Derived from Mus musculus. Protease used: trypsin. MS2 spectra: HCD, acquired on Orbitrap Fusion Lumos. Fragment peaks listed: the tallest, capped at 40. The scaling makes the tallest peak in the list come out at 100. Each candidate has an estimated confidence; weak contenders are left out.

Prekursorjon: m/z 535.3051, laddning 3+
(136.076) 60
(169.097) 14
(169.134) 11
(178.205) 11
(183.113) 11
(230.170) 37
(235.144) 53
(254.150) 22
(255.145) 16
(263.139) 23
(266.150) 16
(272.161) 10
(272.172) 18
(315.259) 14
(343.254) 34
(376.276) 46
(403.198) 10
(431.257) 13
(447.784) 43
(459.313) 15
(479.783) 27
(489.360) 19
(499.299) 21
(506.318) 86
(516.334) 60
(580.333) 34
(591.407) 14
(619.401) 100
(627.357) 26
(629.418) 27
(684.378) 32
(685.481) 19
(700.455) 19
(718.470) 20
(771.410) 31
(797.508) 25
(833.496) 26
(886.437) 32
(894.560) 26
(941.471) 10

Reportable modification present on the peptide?
Yes, the peptide has a TMT 6/10/11-plex tag on the N-terminus.

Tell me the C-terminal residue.
R, arginine.

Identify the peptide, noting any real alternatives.
[+229.1629]-IYLVDSGGANLPR [firm]

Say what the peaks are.
mz,ion
136.076,imm. Y
230.170,intact tag
255.145,y2-NH3
272.172,y2
315.259,a1
343.254,b1
499.299,y4
506.318,b2
591.407,a3
619.401,b3
627.357,y6
684.378,y7
700.455,b4-H2O
718.470,b4
771.410,y8
833.496,b5
886.437,y9

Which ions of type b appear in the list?
b1, b2, b3, b4 and b5.